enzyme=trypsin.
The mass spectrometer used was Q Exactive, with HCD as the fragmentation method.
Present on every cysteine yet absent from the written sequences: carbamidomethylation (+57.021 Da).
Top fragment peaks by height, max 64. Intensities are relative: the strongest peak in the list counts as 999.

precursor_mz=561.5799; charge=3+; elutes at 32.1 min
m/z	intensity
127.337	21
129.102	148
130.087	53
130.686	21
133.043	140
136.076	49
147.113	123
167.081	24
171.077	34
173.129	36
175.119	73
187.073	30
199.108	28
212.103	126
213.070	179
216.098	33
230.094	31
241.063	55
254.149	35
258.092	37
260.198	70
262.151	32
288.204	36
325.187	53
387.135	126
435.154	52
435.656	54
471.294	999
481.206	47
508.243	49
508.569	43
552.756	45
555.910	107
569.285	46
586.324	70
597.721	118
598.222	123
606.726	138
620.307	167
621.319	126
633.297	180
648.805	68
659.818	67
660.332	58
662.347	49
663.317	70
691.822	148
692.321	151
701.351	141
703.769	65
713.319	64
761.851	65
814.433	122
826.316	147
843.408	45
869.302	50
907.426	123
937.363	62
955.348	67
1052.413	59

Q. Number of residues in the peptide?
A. 14 residues in total.

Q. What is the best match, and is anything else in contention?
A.
  CPECGQHLDDPNLK (high, 99%)

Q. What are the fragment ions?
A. 147.113 -> y(1), 260.198 -> y(2), 471.294 -> y(4), 586.324 -> y(5), 701.351 -> y(6), 814.433 -> y(7), 648.805 -> y(11)^2, 761.851 -> y(13)^2, 258.092 -> b(2), 387.135 -> b(3), 869.302 -> b(7), 435.154 -> b(7)^2, 606.726 -> b(10)^2, 129.102 -> y(1)-H2O, 130.087 -> y(1)-NH3, 597.721 -> b(10)-H2O^2, 133.043 -> a(1), 230.094 -> a(2), 555.910 -> precursor-NH3^3, 212.103 -> PN internal, 325.187 -> PNL internal, 481.206 -> HLDD internal, 435.656 -> b(7)^2 13C, 598.222 -> b(10)-H2O^2 13C